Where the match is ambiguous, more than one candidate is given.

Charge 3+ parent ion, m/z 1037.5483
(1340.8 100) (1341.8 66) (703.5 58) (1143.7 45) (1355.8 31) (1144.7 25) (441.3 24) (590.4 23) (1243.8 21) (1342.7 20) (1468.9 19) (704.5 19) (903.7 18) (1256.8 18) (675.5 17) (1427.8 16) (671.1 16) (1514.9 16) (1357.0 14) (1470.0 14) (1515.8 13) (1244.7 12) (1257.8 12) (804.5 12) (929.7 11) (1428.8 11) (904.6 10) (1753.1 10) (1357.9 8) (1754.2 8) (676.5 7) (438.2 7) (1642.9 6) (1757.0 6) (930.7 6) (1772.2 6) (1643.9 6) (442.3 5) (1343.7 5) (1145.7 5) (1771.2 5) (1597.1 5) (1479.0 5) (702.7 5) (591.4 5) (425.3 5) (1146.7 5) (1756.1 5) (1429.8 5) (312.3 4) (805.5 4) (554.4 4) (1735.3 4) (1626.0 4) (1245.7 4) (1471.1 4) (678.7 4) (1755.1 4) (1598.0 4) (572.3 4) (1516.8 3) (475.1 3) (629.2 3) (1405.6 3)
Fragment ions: 312.3 = y2+ | 425.3 = y3+ | 675.5 = y5+ | 804.5 = y6+ | 903.7 = y7+ | 1243.8 = y10+ | 1340.8 = y11+ | 671.1 = y11++ | 1427.8 = y12+ | 1514.9 = y13+ | 1642.9 = y14+ | 590.4 = b3+ | 703.5 = b4+ | 929.7 = b6+ | 1143.7 = b8+ | 1256.8 = b9+ | 1355.8 = b10+ | 1597.1 = b12+ | 1771.2 = b14+ | 1753.1 = b14-H2O+ | 1468.9 = b11+ or b24++ | 591.4 = b3+ 13C | 676.5 = y5+ 13C | 704.5 = b4+ 13C | 805.5 = y6+ 13C | 904.6 = y7+ 13C | 930.7 = b6+ 13C | 1144.7 = b8+ 13C | 1244.7 = y10+ 13C | 1257.8 = b9+ 13C | 1341.8 = y11+ 13C | 1357.0 = b10+ 13C | 1428.8 = y12+ 13C | 1515.8 = y13+ 13C | 1598.0 = b12+ 13C | 1643.9 = y14+ 13C | 1754.2 = b14-H2O+ 13C | 1772.2 = b14+ 13C
Match: (itraq8)-GLDIPEVDLVIQSSPPQDVESYIHR
Certainty: near certain
Modifications: an iTRAQ 8-plex tag on the N-terminus; Elemental formula: C131[13C]7H220N35[15N]O45; Monoisotopic mass: 3109.6238 Da; Share of listed intensity explained: 81%; Backbone bonds with an ion: 16 of 24

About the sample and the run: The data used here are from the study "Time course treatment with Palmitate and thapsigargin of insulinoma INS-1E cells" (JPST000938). The sample was sourced from Rattus rattus. Conditions of this sample: material: INS-1E insulinoma cells; strain: INS-1E. The protease used was trypsin. Instrument and fragmentation method: LTQ Orbitrap Velos, CID. Expect fragment mass errors of up to 0.5 m/z.